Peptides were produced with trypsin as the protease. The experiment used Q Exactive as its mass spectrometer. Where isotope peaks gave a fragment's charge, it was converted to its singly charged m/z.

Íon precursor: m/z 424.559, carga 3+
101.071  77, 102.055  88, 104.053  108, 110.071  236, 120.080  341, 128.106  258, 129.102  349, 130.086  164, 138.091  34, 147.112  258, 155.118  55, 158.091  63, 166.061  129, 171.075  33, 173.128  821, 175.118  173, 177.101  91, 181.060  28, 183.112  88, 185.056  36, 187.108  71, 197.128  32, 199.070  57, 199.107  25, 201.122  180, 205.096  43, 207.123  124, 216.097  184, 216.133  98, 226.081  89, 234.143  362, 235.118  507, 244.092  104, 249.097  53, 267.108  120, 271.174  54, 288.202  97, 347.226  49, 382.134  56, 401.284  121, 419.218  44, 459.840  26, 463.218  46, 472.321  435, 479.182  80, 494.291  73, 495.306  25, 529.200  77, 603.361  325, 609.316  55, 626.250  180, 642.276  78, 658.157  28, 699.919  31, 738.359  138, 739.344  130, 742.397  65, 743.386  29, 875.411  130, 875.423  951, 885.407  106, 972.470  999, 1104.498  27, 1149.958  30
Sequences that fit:
* VTVPHEDFISK, confident
PTMs: none
Molecular formula: C58H90N14O18
Calculated monoisotopic mass: 1270.6558 Da
Cleavages seen: 9 of 10
Neutral mass: 1270.655 Da
Order not shown by the fragments: V1-T2
Ions assigned: 102.055 is imm. E | 110.071 is imm. H | 120.080 is imm. F | 129.102 is y1-H2O | 130.086 is y1-NH3 | 147.112 is y1 | 173.128 is a2 | 183.112 is b2-H2O | 197.128 is internal-VP | 201.122 is b2 | 207.123 is internal-PH-CO | 216.133 is y2-H2O | 234.143 is y2 | 235.118 is internal-PH | 249.097 is internal-HE-H2O | 267.108 is internal-HE | 347.226 is y3 | 382.134 is internal-HED | 463.218 is b8²⁺ | 479.182 is internal-PHED | 494.291 is y4 | 529.200 is internal-HEDF | 609.316 is y5 | 626.250 is internal-PHEDF | 738.359 is y6 | 875.423 is y7 | 972.470 is y8